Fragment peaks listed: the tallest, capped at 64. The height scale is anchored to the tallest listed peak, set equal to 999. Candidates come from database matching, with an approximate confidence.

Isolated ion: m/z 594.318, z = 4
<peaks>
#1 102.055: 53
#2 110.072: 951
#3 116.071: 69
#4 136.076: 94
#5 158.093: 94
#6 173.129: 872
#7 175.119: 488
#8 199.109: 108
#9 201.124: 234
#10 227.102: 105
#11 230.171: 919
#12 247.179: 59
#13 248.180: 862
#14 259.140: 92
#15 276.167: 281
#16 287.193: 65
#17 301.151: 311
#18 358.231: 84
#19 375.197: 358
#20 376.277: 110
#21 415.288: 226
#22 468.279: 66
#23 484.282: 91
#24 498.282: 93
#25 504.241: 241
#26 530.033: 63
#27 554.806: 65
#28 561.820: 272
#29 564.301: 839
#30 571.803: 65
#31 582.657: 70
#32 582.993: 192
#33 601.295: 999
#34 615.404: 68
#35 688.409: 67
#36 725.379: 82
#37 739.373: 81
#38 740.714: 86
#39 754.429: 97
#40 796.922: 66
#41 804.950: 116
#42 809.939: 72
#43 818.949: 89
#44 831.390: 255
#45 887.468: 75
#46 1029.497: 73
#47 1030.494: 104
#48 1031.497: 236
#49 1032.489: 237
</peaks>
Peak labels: 102.055 is E immonium; 110.072 is H immonium; 158.093 is y1-NH3; 173.129 is a2; 175.119 is y1; 199.109 is internal PE-CO; 201.124 is b2; 227.102 is internal PE; 230.171 is intact tag; 301.151 is y5 2+; 375.197 is y3; 415.288 is internal GK[TMT6plex]; 504.241 is y4; 530.033 is y14 4+; 601.295 is y5; 615.404 is b4; 688.409 is b9 2+; 725.379 is y15 3+; 809.939 is b11-H2O 2+; 818.949 is b11 2+
Best candidate: SLGK[TMT6plex]VGSK[TMT6plex]C[Carbamidomethyl]C[Carbamidomethyl]THPEAER - very high
PTMs: a TMT 6/10/11-plex tag on K4, a TMT 6/10/11-plex tag on K8, carbamidomethylation on C9 and carbamidomethylation on C10
Share of listed intensity explained: 57%
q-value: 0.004
Measured neutral mass: 2373.243 Da

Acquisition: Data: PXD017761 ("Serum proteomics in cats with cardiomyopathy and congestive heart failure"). The sample under study is from Felis catus. The sample: material: serum. For digestion, trypsin was used. Instrument: Q Exactive.